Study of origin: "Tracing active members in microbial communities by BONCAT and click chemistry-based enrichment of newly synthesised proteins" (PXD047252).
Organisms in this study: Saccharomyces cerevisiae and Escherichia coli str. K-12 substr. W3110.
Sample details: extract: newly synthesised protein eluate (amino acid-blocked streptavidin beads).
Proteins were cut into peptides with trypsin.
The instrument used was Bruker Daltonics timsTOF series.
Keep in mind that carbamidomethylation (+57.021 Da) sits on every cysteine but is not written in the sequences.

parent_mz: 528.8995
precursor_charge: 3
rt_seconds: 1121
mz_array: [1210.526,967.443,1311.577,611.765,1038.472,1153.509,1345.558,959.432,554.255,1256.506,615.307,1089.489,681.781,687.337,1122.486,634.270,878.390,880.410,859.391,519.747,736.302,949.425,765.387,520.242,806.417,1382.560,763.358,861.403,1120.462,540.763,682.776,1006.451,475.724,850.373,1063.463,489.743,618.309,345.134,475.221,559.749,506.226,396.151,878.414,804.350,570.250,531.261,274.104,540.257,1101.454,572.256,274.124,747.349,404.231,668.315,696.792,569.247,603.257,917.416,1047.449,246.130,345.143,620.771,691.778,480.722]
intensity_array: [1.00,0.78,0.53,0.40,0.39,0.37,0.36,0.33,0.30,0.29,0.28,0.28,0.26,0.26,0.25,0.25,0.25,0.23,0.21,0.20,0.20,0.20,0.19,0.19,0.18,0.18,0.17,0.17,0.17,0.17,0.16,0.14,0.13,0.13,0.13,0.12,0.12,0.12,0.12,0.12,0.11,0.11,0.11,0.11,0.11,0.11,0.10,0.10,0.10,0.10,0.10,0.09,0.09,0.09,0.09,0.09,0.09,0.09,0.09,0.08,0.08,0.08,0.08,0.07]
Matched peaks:
y9	1006.451
y10 +F	1153.509
y11 +G	1210.526
y12 +T	1311.577
b3 +DTG	274.104
Peptide matches:
* DTGTGFCIGEVDEGK: 0.50
* M[+15.9949]TSVGSQDTTGPMTR: 0.05
The evidence is split between these peptides.